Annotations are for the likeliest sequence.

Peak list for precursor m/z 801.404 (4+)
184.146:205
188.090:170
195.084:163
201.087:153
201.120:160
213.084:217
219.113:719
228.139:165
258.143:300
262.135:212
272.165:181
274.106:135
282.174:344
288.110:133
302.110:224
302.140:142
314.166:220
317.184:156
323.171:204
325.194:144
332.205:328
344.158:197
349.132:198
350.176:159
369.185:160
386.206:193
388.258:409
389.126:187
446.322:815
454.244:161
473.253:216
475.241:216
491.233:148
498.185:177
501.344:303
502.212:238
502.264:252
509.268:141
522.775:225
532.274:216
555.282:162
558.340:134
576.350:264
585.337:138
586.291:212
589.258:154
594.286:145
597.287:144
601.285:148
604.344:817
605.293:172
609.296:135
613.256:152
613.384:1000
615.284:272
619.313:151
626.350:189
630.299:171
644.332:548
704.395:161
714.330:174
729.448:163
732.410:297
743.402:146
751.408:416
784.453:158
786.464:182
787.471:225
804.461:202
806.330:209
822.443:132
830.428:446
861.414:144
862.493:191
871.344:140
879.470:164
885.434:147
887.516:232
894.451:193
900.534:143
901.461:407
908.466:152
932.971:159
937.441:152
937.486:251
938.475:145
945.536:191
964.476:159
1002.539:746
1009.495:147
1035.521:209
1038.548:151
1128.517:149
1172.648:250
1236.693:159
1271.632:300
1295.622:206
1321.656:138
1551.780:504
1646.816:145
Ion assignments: 644.332 is y5+, 743.402 is y6+, 830.428 is y7+, 901.461 is y8+, 1038.548 is y9+, 1551.780 is y14+, 932.971 is y17++, 219.113 is b2+, 532.274 is b5+, 619.313 is b6+, 1009.495 is b10+
Best hit: FALAESLGGYESLAELPAIMTHASVPEKDR (90%)
Calculated monoisotopic mass: 3201.6016 Da | Share of listed intensity explained: 15% | Bonds covered: 11 of 29 | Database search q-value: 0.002 | Protein: Cystathionine gamma-lyase (Cth, P18757) | Location: 334-363 | Precursor neutral mass: 3201.587 Da | Specificity: one end was not made by the enzyme | Order taken from the database: F1-A2, L3-E5, L7-Y10, E11-L13, A14-L16, P17-T21, P26-R30

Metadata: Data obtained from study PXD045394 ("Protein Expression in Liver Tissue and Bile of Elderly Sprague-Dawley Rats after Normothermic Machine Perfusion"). organism=Rattus norvegicus. The sample: strain: Sprague-Dawley; material: liver tissue. Peptides were produced with trypsin as the protease. The instrument used was impact II.